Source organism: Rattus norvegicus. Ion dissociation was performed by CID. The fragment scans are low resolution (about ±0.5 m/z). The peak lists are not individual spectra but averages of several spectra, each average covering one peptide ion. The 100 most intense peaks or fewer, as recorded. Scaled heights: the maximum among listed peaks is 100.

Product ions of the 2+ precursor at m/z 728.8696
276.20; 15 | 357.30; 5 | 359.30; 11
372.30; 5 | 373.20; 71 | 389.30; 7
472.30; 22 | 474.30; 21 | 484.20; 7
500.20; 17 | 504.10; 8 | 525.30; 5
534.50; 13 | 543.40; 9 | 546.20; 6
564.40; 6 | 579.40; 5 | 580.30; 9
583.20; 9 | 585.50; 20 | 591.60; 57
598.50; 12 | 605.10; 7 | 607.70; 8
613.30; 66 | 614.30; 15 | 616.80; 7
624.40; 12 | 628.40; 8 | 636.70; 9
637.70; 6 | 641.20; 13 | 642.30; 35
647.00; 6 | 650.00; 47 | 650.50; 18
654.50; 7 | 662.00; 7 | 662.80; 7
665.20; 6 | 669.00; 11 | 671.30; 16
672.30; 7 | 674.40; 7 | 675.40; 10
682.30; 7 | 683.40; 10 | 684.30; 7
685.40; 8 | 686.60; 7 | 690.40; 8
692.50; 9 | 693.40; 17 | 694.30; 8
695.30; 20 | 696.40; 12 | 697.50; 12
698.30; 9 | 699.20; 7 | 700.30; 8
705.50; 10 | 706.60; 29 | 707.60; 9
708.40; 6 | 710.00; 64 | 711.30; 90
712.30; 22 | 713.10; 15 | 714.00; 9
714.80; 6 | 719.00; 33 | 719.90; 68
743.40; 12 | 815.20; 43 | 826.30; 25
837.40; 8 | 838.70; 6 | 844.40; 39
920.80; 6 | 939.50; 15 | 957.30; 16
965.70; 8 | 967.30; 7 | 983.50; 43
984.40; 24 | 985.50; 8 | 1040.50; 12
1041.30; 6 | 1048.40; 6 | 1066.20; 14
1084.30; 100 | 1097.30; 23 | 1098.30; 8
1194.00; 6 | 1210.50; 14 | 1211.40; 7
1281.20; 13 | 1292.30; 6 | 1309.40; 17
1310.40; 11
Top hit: Q[Gln->pyro-Glu]LFQLDSPATPEK
Conf.: high
Chemical formula: C66H101N15O22 | From protein: Xanthine dehydrogenase/oxidase (Xdh, P22985) | Residues: 1291-1303 | Protein's organism: Rattus norvegicus | Residues the ladder does not order: Q1-L2, D6-S7, P8-A9, E12-K13
Peaks accounted for: y2 = 276.20, b3 = 372.30, y3 = 373.20, a4 = 472.30, y4 = 474.30, b4 = 500.20, y10++ = 543.40, b5 = 613.30, b5 isotope = 614.30, y11++ = 616.80, y6 = 642.30, a6 = 700.30, b6-NH3 or y7-H2O = 711.30, p-H2O++ = 719.90, y8 = 844.40, y9-H2O = 939.50, b9 = 983.50, b9 isotope = 984.40